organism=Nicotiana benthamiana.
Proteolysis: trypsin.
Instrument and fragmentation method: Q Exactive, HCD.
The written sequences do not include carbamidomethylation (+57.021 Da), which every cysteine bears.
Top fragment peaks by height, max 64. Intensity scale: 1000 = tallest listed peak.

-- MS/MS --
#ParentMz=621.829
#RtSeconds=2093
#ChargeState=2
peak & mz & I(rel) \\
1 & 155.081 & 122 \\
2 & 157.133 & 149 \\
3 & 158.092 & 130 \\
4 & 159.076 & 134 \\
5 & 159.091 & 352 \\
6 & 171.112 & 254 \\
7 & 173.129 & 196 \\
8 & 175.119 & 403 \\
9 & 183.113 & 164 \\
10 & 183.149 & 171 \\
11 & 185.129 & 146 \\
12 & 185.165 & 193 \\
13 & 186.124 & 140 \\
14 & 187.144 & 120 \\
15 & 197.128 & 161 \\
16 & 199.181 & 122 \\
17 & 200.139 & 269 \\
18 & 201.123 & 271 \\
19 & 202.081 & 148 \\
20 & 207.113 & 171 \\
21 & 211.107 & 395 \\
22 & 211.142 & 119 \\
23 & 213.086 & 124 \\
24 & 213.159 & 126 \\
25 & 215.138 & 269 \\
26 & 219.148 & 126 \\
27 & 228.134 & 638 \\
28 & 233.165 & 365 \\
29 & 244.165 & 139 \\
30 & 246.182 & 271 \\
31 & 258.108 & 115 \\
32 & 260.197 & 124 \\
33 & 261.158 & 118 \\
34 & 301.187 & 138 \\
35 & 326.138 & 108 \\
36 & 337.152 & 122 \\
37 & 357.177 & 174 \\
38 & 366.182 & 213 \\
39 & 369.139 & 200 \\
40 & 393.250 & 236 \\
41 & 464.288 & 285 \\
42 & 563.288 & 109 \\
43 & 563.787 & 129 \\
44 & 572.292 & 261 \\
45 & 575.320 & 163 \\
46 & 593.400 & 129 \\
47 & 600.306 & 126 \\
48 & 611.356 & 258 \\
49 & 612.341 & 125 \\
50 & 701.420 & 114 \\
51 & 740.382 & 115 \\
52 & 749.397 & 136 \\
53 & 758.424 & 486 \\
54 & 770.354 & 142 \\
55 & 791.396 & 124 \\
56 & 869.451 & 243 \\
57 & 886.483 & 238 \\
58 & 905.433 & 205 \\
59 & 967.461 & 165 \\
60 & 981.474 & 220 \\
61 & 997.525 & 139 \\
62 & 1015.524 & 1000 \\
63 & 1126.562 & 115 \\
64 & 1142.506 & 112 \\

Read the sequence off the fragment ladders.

In neutral form, the 2+ precursor at m/z 621.829 has a mass of 1241.643 Da.

From the C-terminus, the y series, with water plus one proton (19.018) as its origin:
y2 246.182: +227.164 = a gap (could be K + V, in either order)
y3 393.250: +147.068 = F
y4 464.288: +71.038 = A
y5 611.356: +147.068 = F
y6 758.424: +147.068 = F
y7 886.483: +128.059 = Q
y8 1015.524: +129.041 = E
From the final y ion to the full peptide (MH+): 227.13 = a gap (could be A + R, or L/I + N, or Q + V, in either order)

We read the b series from the N-terminus, starting from a proton (1.007):
b2 228.134: +227.127 = a gap (could be A + R, or L/I + N, or Q + V, in either order)
b3 357.177: +129.043 = E

Putting the steps together: [gap 227.127]EQFFAF[gap 227.164]. This is not a full sequence.

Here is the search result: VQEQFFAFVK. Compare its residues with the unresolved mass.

227.127 = VQ (calculated 227.127)
227.164 = VK (calculated 227.163)
The whole peptide comes to 1241.644 Da, against 1241.643 measured.

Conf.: confident, 99%
Explained peaks:
246.182,y2
393.250,y3
464.288,y4
611.356,y5
758.424,y6
886.483,y7
1015.524,y8
572.292,y9^2
228.134,b2
357.177,b3
869.451,y7-17
1126.562,y9-17
563.288,y9-18^2
563.787,y9-17^2
211.107,b2-17
200.139,a2
258.108,int(QE)
366.182,int(FFA)